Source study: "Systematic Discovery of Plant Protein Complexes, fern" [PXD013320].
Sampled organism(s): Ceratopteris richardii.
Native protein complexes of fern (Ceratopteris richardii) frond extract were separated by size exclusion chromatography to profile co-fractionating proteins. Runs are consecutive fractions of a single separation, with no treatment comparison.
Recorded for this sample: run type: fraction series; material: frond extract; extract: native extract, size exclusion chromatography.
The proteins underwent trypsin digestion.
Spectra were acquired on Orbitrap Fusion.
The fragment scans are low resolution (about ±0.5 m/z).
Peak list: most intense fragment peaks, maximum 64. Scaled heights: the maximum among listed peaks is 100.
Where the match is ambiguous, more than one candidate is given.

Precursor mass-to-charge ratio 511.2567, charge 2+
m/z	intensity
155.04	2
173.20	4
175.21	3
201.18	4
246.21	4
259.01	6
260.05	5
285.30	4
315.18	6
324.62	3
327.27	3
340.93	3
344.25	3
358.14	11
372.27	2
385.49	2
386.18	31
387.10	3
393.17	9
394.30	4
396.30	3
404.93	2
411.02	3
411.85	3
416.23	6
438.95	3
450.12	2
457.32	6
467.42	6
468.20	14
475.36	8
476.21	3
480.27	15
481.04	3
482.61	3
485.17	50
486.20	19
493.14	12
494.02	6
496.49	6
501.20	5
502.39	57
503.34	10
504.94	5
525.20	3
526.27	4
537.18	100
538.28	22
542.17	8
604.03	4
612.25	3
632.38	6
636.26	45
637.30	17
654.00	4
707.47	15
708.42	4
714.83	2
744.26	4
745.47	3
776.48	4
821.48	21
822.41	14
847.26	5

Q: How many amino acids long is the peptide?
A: 10 residues in total.

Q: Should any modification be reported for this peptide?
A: No, nothing to report.

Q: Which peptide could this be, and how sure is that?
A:
1) AENAVGSFAR [0.99]

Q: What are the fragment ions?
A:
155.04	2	?
173.20	4	a2
175.21	3	y1
201.18	4	b2
246.21	4	y2
259.01	6	?
260.05	5	?
285.30	4	?
315.18	6	b3
324.62	3	?
327.27	3	?
340.93	3	?
344.25	3	?
358.14	11	a4
372.27	2	?
385.49	2	?
386.18	31	b4
387.10	3	b4 isotope
393.17	9	y3
394.30	4	?
396.30	3	?
404.93	2	?
411.02	3	?
411.85	3	?
416.23	6	?
438.95	3	?
450.12	2	?
457.32	6	?
467.42	6	?
468.20	14	b5-NH3
475.36	8	?
476.21	3	?
480.27	15	y4
481.04	3	?
482.61	3	?
485.17	50	b5
486.20	19	b5 isotope
493.14	12	?
494.02	6	?
496.49	6	?
501.20	5	?
502.39	57	prec-H2O++
503.34	10	?
504.94	5	?
525.20	3	b6-NH3
526.27	4	?
537.18	100	y5
538.28	22	y5 isotope
542.17	8	b6
604.03	4	?
612.25	3	b7-NH3
632.38	6	?
636.26	45	y6
637.30	17	y6 isotope
654.00	4	?
707.47	15	y7
708.42	4	y7 isotope
714.83	2	?
744.26	4	?
745.47	3	?
776.48	4	b8
821.48	21	y8
822.41	14	y8 isotope
847.26	5	b9

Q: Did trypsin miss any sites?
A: No, none.

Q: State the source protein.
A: PsbP C-terminal domain-containing protein (KP509_27G030500, A0A8T2RHN6), residues 80 to 89.

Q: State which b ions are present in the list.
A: b2, b3, b4, b5, b6, b8 and b9.